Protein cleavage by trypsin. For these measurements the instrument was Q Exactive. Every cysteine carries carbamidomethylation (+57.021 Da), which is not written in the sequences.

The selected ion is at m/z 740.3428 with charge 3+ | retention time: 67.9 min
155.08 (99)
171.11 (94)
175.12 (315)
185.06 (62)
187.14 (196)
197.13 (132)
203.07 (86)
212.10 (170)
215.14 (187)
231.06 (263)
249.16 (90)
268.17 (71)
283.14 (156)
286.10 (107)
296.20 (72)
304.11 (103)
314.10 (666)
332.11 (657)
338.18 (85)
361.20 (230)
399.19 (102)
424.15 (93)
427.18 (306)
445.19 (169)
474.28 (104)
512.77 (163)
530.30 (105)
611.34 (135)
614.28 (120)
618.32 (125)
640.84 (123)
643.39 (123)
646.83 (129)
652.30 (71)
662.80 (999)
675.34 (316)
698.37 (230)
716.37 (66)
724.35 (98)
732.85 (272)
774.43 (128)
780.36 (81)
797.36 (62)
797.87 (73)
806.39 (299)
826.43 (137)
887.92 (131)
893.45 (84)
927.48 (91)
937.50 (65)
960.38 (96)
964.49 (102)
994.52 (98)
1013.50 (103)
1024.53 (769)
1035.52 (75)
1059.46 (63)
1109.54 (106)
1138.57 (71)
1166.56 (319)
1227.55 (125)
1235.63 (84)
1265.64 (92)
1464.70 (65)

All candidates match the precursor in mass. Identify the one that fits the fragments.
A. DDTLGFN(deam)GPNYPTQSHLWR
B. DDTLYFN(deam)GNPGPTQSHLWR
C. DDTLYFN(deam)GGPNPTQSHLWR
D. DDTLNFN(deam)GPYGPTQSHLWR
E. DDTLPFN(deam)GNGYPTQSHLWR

C = DDTLYFN(deam)GGPNPTQSHLWR. Matched ions (b and y): 13 for A, 18 for B, 21 for C, 13 for D and 13 for E.

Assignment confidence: 0.99
Annotated peaks:
  175.12 y1
  361.20 y2
  474.28 y3
  611.34 y4
  698.37 y5
  826.43 y6
  927.48 y7
  1024.53 y8
  512.77 y8++
  1138.57 y9
  1235.63 y10
  618.32 y10++
  646.83 y11++
  675.34 y12++
  1464.70 y13
  732.85 y13++
  806.39 y14++
  887.92 y15++
  231.06 b2
  332.11 b3
  445.19 b4
  724.35 y13-NH3++
  797.87 y14-NH3++
  314.10 b3-H2O
  427.18 b4-H2O
  203.07 a2
  304.11 a3
  155.08 int. GP
  187.14 int. TL-CO
  197.13 int. TL-H2O
  212.10 int. PN
  215.14 int. TL
  338.18 int. SHL